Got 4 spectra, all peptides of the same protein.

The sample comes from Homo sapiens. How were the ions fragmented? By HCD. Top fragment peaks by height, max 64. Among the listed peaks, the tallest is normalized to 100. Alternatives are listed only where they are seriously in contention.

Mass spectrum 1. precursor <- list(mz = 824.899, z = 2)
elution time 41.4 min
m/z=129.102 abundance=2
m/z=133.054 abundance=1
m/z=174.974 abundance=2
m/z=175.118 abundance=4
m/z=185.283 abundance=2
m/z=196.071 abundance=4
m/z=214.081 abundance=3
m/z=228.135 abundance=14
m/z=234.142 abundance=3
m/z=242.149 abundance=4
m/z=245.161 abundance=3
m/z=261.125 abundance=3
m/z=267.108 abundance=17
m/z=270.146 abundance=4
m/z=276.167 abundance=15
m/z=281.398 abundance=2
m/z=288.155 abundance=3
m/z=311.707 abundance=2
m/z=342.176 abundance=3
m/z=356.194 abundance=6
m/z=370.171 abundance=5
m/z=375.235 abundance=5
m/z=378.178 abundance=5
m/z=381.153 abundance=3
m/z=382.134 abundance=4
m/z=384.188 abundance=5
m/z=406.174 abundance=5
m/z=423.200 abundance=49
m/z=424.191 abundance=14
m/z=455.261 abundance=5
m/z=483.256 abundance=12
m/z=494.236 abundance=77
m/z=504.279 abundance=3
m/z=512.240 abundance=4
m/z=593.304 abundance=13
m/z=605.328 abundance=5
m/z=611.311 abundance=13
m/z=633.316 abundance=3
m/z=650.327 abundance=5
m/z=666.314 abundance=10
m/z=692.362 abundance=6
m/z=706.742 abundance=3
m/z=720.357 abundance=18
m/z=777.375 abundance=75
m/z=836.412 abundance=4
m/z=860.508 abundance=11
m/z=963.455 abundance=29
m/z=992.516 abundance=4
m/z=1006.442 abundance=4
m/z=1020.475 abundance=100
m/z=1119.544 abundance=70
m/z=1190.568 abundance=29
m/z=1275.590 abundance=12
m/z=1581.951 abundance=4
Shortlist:
1) GLQC(+57.02)AVGWGSEEVTR	very likely
Peak identities:
m/z 175.118: y1
m/z 228.135: internal AVG
m/z 242.149: internal LQ
m/z 276.167: y2
m/z 375.235: y3
m/z 504.279: y4
m/z 633.316: y5
m/z 720.357: y6
m/z 777.375: y7
m/z 963.455: y8
m/z 1020.475: y9
m/z 1119.544: y10
m/z 1190.568: y11

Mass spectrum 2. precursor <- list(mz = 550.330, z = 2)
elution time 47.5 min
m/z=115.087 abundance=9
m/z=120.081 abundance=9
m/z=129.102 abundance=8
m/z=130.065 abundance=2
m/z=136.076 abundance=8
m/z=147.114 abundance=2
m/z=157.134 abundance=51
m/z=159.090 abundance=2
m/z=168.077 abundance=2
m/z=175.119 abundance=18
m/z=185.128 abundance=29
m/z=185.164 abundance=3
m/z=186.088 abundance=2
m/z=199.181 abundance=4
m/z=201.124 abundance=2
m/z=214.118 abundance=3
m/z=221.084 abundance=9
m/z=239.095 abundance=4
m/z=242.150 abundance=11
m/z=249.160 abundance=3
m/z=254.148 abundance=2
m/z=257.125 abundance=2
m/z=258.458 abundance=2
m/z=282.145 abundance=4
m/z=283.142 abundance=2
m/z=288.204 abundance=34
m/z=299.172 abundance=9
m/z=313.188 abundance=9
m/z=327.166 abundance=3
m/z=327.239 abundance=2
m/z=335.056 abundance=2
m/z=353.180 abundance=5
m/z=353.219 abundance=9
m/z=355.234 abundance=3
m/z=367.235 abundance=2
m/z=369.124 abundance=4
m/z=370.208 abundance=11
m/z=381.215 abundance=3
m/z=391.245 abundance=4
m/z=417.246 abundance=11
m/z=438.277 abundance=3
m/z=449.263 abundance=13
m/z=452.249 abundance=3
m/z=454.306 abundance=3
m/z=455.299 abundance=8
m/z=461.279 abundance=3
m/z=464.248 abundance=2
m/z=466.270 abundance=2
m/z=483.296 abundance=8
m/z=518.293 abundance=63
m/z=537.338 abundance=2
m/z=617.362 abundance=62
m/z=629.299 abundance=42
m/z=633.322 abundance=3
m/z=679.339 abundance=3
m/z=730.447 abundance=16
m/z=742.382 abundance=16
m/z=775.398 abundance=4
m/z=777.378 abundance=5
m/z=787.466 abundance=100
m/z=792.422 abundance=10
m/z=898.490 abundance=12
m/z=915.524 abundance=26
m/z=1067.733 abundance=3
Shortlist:
1) ALQGLVTELR	near certain
Peak identities:
m/z 157.134: a2
m/z 175.119: y1
m/z 185.128: b2
m/z 186.088: internal QG
m/z 201.124: internal VT
m/z 242.150: internal LQ
m/z 288.204: y2
m/z 299.172: internal LQG
m/z 313.188: b3
m/z 353.180: b4-NH3
m/z 370.208: b4
m/z 417.246: y3
m/z 449.263: y8-H2O++
m/z 455.299: a5
m/z 466.270: b5-NH3
m/z 483.296: b5
m/z 518.293: y4
m/z 617.362: y5
m/z 730.447: y6
m/z 787.466: y7
m/z 915.524: y8

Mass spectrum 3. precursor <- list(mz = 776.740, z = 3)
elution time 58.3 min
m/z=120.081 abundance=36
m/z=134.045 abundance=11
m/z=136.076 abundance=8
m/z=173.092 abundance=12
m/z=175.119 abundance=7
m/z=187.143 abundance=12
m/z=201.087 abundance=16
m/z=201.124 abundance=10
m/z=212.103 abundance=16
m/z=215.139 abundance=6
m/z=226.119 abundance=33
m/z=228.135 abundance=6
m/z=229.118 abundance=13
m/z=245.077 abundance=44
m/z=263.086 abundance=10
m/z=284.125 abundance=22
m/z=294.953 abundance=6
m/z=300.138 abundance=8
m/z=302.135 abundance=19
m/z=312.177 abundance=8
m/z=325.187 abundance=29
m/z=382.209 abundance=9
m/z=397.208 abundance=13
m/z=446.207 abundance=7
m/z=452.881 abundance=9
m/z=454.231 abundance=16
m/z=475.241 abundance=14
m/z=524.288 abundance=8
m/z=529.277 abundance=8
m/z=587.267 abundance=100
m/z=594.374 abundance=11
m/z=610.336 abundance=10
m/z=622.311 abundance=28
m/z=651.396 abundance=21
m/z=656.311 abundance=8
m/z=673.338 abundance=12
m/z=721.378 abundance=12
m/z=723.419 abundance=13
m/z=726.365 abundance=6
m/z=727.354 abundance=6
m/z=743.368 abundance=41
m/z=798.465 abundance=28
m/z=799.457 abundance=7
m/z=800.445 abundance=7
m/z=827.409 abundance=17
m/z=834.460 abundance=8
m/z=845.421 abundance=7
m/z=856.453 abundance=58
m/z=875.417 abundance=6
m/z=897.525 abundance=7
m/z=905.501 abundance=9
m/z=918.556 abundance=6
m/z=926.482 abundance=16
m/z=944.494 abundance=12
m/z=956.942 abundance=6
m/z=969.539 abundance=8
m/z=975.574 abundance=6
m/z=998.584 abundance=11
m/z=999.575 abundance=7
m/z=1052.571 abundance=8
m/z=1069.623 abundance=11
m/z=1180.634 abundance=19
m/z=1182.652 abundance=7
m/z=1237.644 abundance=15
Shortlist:
1) MSVQNLATVFGPNILRPQVED	near certain
Peak identities:
m/z 120.081: immonium F
m/z 134.045: y1
m/z 173.092: internal AT
m/z 201.124: internal TV
m/z 212.103: internal PN
m/z 226.119: internal PQ
m/z 228.135: internal VQ
m/z 229.118: internal VE
m/z 245.077: y2-H2O
m/z 263.086: y2
m/z 300.138: b3-H2O
m/z 325.187: internal PNI
m/z 382.209: internal GPNI
m/z 446.207: b4
m/z 454.231: internal PQVE
m/z 587.267: y5
m/z 594.374: internal PNILR
m/z 656.311: b6-NH3
m/z 673.338: b6
m/z 726.365: b7-H2O
m/z 743.368: y6
m/z 827.409: b8-H2O
m/z 845.421: b8
m/z 856.453: y7
m/z 926.482: b9-H2O
m/z 944.494: b9
m/z 969.539: y8
m/z 1180.634: y10
m/z 1237.644: y11

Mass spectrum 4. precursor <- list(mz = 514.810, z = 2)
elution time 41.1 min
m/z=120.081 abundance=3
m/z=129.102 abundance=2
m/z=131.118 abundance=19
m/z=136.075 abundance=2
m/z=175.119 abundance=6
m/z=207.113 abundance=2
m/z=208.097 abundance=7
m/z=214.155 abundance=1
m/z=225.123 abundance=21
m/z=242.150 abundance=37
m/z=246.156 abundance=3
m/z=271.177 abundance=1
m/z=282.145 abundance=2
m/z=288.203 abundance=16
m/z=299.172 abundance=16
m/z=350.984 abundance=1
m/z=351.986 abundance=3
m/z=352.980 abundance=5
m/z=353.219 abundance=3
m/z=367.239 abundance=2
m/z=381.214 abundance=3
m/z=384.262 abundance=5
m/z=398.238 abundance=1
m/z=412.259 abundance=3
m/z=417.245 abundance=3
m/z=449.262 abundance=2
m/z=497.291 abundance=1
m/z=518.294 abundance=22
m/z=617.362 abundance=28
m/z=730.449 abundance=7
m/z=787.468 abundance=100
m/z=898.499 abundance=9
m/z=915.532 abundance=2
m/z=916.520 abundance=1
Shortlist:
1) LQGLVTELR	near certain
Peak identities:
m/z 175.119: y1
m/z 214.155: a2
m/z 225.123: b2-NH3
m/z 242.150: b2
m/z 271.177: a3
m/z 282.145: b3-NH3
m/z 288.203: y2
m/z 299.172: b3
m/z 384.262: a4
m/z 398.238: internal QGLV
m/z 412.259: b4
m/z 417.245: y3
m/z 449.262: y8-H2O++
m/z 518.294: y4
m/z 617.362: y5
m/z 730.449: y6
m/z 787.468: y7
m/z 898.499: y8-NH3
m/z 915.532: y8

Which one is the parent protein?
Rho GTPase-activating protein 22 (ARHGAP22, Q7Z5H3).

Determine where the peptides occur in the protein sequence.
MSVQNLATVFGPNILRPQVED (303-323), GLQCAVGWGSEEVTR (363-377), ALQGLVTELR (598-607), LQGLVTELR (599-607).

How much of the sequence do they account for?
They cover 46 of 698 residues (7%).